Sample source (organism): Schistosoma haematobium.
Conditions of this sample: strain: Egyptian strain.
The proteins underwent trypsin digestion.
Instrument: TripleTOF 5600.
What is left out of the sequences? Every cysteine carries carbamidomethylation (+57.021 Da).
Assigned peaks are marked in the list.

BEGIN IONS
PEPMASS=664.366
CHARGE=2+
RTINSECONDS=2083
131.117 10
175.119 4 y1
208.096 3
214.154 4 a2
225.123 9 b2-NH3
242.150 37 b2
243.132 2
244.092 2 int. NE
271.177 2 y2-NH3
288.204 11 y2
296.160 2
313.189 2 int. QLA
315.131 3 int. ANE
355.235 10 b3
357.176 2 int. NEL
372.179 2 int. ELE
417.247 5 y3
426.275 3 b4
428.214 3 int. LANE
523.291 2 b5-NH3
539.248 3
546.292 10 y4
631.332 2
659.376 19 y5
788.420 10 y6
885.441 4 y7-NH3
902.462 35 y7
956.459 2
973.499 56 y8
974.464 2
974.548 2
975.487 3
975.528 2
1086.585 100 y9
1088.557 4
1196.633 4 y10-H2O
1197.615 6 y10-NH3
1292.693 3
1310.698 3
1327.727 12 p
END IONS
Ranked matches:
#1 LQLANELEEIR (possible)
#2 LQLANEIEEIR (possible)